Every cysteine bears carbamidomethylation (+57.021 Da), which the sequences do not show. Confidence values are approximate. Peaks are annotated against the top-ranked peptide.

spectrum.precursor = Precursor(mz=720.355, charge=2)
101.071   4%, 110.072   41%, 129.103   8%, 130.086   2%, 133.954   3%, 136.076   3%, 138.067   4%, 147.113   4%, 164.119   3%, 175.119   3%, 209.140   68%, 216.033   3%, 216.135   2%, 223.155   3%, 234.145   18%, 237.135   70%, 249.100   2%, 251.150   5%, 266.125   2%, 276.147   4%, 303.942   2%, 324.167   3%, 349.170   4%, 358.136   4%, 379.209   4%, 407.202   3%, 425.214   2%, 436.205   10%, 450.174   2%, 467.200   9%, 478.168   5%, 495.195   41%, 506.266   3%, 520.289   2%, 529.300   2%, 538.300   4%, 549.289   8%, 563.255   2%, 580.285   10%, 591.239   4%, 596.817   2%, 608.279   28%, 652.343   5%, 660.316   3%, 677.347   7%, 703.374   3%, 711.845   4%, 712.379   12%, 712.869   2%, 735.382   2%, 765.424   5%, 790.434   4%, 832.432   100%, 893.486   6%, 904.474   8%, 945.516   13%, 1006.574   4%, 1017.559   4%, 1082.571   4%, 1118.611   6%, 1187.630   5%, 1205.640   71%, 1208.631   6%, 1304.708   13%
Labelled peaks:
- y1, 175.119
- y7, 735.382
- y8, 832.432
- y9, 945.516
- y10, 1082.571
- b3, 358.136
- b4, 495.195
- b5, 608.279
- y11-H2O 2+, 596.817
- b4-NH3, 478.168
- a4, 467.200
- a5, 580.285
- precursor-NH3 2+, 711.845
- internal QHI, 379.209
- imm(Q), 101.071
- imm(H), 110.072
Best match: NDQHIPGSPFTAR
Posterior probability: 75%
Observed mass: 1438.695 Da

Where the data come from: The origin of the sample is Mus musculus. MTBE/MeOH/NH4Cl extraction; protein pellet lysed in urea, reduced, alkylated, trypsin digested, C18 desalted; nanoLC Q Exactive HF-X, DDA, positive mode. Sample conditions: genotype: wild type; health: healthy. Enzyme: trypsin. The instrument in this experiment was Q Exactive HF-X; ions were fragmented by HCD.